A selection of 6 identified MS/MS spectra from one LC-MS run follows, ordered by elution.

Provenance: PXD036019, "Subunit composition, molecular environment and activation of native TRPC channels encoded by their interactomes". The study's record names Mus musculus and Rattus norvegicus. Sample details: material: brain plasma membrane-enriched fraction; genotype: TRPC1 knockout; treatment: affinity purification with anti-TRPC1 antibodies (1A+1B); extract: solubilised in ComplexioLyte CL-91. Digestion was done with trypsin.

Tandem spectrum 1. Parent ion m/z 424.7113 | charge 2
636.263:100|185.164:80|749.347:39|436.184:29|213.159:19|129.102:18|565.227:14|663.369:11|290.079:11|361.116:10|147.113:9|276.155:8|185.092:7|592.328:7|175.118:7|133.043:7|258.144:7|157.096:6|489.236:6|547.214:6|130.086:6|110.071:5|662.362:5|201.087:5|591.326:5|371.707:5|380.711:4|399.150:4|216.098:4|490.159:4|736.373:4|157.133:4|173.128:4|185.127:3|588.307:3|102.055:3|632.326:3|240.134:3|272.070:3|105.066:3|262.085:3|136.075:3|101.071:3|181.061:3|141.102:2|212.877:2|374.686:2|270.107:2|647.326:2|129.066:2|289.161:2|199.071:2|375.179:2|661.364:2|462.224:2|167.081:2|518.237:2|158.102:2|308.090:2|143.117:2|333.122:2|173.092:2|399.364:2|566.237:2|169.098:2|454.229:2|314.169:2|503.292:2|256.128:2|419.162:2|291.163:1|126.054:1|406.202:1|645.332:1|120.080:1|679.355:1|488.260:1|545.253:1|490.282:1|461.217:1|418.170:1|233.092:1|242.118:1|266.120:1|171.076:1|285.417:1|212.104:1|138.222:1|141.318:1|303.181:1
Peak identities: immonium E at 102.055, y1-18 at 129.102, y1-17 at 130.086, immonium C(cam) at 133.043, y1 at 147.113, internal-LA-28 at 157.133, internal-AE-28 at 173.092, internal-LA at 185.127, a2 at 185.164, internal-AE at 201.087, b2 at 213.159, y2-18 at 258.144, internal-EC[Carbamidomethyl]-28 at 262.085, internal-EC[Carbamidomethyl]-18 at 272.070, y2 at 276.155, internal-EC[Carbamidomethyl] at 290.079, internal-LAE at 314.169, internal-AEC[Carbamidomethyl] at 361.116, y6^2 at 375.179, y3-18 at 418.170, y3-17 at 419.162, y3 at 436.184, internal-AEC[Carbamidomethyl]E at 490.159, y4-18 at 547.214, y4 at 565.227, y4 iso1 at 566.237, y5 at 636.263, y6 at 749.347
Plausible peptides:
#1 VLAEC[Carbamidomethyl]EK | 0.99
Share of listed intensity explained: 70%
Residues whose order the peaks leave open: none
Likely interfering peptide: LGSTTVGSK (2+), giving y3 at 291.163, y6 at 592.328, y7 at 679.355, y8 at 736.373

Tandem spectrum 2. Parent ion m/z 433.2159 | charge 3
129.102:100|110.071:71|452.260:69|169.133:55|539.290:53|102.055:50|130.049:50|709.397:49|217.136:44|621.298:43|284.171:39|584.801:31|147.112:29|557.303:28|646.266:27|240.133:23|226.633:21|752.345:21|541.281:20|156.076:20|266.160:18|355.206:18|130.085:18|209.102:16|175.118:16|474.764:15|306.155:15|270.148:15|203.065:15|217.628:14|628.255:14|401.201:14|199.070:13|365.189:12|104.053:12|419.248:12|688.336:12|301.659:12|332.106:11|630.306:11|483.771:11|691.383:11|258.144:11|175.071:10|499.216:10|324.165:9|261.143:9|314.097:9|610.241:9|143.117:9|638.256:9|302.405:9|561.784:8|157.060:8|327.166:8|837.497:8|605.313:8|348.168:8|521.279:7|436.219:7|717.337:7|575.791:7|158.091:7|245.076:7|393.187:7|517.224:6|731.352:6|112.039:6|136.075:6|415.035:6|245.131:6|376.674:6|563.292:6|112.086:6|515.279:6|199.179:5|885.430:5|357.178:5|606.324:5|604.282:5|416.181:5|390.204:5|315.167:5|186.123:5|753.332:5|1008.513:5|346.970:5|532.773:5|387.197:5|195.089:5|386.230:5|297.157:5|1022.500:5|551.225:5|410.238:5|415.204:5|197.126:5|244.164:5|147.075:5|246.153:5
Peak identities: a1 at 102.055, immonium H at 110.071, y1-18 at 129.102, b1 at 130.049, y1-17 at 130.085, y1 at 147.112, internal-SD-28 at 175.071, internal-KG at 186.123, b2-18 at 199.070, internal-SD at 203.065, internal-AH at 209.102, y4^2 at 226.633, internal-EK-18 at 240.133, internal-DE at 245.076, internal-EK at 258.144, y5-18^2 at 261.143, y2-18 at 266.160, y5^2 at 270.148, y2 at 284.171, internal-EKG-18 at 297.157, internal-PAH at 306.155, b3-18 at 314.097, internal-EKG at 315.167, b3 at 332.106, y3 at 355.206, y11^3 at 390.204, internal-SPAH at 393.187, y8-18^2 at 410.238, y8^2 at 419.248, y4 at 452.260, y9-18^2 at 474.764, y9^2 at 483.771, y5-18 at 521.279, y10-17^2 at 532.773, y5 at 539.290, y10^2 at 541.281, y11-18^2 at 575.791, y11^2 at 584.801, b6-18 at 628.255, b6 at 646.266, y7-18 at 691.383, y7 at 709.397, y8 at 837.497
Plausible peptides:
#1 [Acetyl]-SSDEKGISPAHK | 0.99
Share of listed intensity explained: 62%
Residues whose order the peaks leave open: none

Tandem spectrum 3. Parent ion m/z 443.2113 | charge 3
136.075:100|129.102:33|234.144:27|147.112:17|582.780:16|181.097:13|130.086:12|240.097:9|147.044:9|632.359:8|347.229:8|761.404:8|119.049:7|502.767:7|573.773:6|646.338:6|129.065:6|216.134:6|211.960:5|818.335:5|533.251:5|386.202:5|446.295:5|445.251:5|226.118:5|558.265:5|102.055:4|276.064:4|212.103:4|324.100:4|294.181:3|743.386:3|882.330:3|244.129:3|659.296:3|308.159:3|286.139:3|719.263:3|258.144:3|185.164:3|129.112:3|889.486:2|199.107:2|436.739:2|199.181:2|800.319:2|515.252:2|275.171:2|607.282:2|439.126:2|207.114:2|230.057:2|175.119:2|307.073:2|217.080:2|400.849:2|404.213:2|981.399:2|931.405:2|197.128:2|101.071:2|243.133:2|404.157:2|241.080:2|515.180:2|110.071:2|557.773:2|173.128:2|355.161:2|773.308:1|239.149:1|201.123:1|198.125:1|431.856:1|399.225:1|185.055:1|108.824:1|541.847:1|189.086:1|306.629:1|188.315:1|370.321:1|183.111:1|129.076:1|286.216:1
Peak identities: immonium E at 102.055, y1-18 at 129.102, y1-17 at 130.086, immonium Y at 136.075, y1 at 147.112, internal-IS-28 at 173.128, internal-IS-18 at 183.111, internal-IS at 201.123, y2-18 at 216.134, y2 at 234.144, internal-DK at 244.129, internal-KE at 258.144, internal-C[Carbamidomethyl]D at 276.064, internal-GEV at 286.139, b2 at 324.100, y3 at 347.229, internal-GEVI at 399.225, internal-C[Carbamidomethyl]DK at 404.157, y8-17^2 at 436.739, b3 at 439.126, y8^2 at 445.251, y4 at 446.295, y9^2 at 502.767, y10-18^2 at 573.773, y10^2 at 582.780, y6 at 632.359, y7-18 at 743.386, y7 at 761.404, b7 at 882.330, y8 at 889.486, b8 at 981.399
Plausible peptides:
#1 YC[Carbamidomethyl]DKEGEVISK | 0.99
Share of listed intensity explained: 65%
Residues whose order the peaks leave open: G6-E7

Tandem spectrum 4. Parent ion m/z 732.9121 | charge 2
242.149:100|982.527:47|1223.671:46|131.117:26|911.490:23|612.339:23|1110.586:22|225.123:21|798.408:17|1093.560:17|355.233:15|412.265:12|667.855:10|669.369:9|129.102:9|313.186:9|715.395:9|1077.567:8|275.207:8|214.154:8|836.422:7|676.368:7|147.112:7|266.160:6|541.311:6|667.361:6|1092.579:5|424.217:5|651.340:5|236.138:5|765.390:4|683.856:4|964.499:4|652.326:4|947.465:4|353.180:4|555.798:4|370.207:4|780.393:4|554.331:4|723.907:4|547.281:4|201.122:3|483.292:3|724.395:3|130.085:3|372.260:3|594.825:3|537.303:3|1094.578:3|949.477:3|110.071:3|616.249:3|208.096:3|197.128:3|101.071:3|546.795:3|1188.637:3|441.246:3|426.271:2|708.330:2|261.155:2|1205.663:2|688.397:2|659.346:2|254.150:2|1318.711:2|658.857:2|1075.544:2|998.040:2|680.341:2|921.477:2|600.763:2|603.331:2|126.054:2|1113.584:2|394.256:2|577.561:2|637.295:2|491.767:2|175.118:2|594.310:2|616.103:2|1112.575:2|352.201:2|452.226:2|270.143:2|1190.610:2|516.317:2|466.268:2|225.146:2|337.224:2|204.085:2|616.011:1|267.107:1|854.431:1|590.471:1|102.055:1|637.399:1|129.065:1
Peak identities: immonium Q at 101.071, immonium E at 102.055, immonium H at 110.071, y1-18 at 129.102, y1-17 at 130.085, y1 at 147.112, a2 at 214.154, b2-17 at 225.123, b2 at 242.149, internal-HK at 266.160, internal-EH at 267.107, y2 at 275.207, internal-LQA at 313.186, b3-18 at 337.224, b3 at 355.233, internal-QLQ at 370.207, y3-18 at 394.256, y3 at 412.265, internal-LQAL at 426.271, internal-QLQA at 441.246, b4-17 at 466.268, b4 at 483.292, y8^2 at 491.767, b5-17 at 537.303, y4 at 541.311, y9-18^2 at 546.795, y9-17^2 at 547.281, b5 at 554.331, y9^2 at 555.798, y10-18^2 at 603.331, y10^2 at 612.339, y11-18^2 at 667.361, y11-17^2 at 667.855, y5 at 669.369, y11^2 at 676.368, precursor-18^2 at 723.907, precursor-17^2 at 724.395, y6-18 at 780.393, y6 at 798.408, y7 at 911.490, y8 at 982.527, y9-18 at 1092.579, y9-17 at 1093.560, y9-17 iso1 at 1094.578, y9 at 1110.586, b10 at 1190.610, y10-18 at 1205.663, y10 at 1223.671, b11 at 1318.711
Plausible peptides:
#1 LQLQALEQEHKK | 0.99
Share of listed intensity explained: 75%
Residues whose order the peaks leave open: none

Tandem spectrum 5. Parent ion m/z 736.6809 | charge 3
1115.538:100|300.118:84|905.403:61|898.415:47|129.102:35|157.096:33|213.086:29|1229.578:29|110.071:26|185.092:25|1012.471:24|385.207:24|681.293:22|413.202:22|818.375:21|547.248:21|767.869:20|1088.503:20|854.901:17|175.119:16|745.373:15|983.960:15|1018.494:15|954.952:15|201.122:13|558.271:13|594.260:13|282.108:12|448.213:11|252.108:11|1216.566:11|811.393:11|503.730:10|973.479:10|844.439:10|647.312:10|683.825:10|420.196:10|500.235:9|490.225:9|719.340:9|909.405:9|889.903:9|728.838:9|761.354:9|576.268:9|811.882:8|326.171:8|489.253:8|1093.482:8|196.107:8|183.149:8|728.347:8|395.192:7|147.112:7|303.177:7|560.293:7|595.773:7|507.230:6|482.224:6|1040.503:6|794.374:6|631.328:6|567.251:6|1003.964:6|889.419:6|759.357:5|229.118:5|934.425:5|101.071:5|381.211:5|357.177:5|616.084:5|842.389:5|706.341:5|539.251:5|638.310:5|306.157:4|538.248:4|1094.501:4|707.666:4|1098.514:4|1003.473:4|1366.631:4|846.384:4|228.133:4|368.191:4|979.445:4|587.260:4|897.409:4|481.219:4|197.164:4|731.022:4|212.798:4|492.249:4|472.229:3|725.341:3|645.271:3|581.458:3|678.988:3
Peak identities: immonium Q at 101.071, immonium H at 110.071, a2 at 157.096, y1 at 175.119, b2 at 185.092, internal-LS at 201.122, internal-PD at 213.086, internal-DL at 229.118, internal-HN at 252.108, b3-18 at 282.108, b3 at 300.118, internal-PAH at 306.157, internal-PDL at 326.171, a4 at 385.207, b4-18 at 395.192, b4 at 413.202, internal-PAHN at 420.196, y4 at 448.213, b10-18^2 at 481.219, b5-18 at 482.224, b10^2 at 490.225, b5 at 500.235, b11-18^2 at 538.248, b11^2 at 547.248, y11^2 at 558.271, y5 at 576.268, b6 at 587.260, b12^2 at 595.773, y6 at 647.312, y13^2 at 683.825, y21^3 at 707.666, y14^2 at 719.340, y15-17^2 at 759.357, y7 at 761.354, y15^2 at 767.869, y16^2 at 811.393, y16^2 iso1 at 811.882, y8 at 818.375, b9 at 842.389, y17-17^2 at 846.384, y17^2 at 854.901, y18-18^2 at 889.419, y18-17^2 at 889.903, y18^2 at 898.415, y9 at 905.403, b19^2 at 909.405, y19^2 at 954.952, b10 at 979.445, y20-18^2 at 1003.473, y20-17^2 at 1003.964, y20^2 at 1012.471, y10 at 1018.494, b11 at 1093.482, b11 iso1 at 1094.501, y11-17 at 1098.514, y11 at 1115.538, y12 at 1229.578, y13 at 1366.631
Plausible peptides:
#1 SPDLSSSPAHNPLSGNAQGSER | 0.99
Share of listed intensity explained: 73%
Residues whose order the peaks leave open: S20-E21

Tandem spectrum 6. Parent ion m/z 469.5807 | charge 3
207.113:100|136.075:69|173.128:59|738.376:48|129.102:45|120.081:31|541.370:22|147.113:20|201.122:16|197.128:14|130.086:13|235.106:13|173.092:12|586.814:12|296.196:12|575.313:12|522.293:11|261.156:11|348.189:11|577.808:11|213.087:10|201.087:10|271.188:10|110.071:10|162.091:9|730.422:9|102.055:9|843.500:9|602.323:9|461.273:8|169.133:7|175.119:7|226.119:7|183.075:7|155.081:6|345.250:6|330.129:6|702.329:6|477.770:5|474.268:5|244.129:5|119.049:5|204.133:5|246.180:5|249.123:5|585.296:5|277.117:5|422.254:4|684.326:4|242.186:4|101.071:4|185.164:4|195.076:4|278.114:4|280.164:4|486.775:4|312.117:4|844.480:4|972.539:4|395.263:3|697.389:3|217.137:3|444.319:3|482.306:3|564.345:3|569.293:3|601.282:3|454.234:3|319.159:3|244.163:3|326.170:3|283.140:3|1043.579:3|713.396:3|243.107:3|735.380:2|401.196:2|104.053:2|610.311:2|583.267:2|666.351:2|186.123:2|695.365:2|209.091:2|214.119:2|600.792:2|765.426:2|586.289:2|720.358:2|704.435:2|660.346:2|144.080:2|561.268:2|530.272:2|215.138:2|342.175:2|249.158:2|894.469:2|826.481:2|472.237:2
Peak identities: immonium Q at 101.071, immonium E at 102.055, immonium F at 120.081, y1-18 at 129.102, y1-17 at 130.086, y1 at 147.113, a2 at 207.113, b2 at 235.106, y2-17 at 244.129, y2 at 261.156, internal-EAE-18 at 312.117, internal-EAE at 330.129, internal-QNV at 342.175, y7^2 at 422.254, y4 at 474.268, y8-18^2 at 477.770, y8^2 at 486.775, y9^2 at 522.293, y10-18^2 at 577.808, y5-17 at 585.296, y5-17 iso1 at 586.289, y10^2 at 586.814, y5 at 602.323, y11^2 at 660.346, y6-17 at 713.396, y6 at 730.422, y7-17 at 826.481, y7 at 843.500, y8 at 972.539, y9 at 1043.579
Plausible peptides:
#1 SFEAELKQNVNK | 0.99
Share of listed intensity explained: 41%
Residues whose order the peaks leave open: N9-V10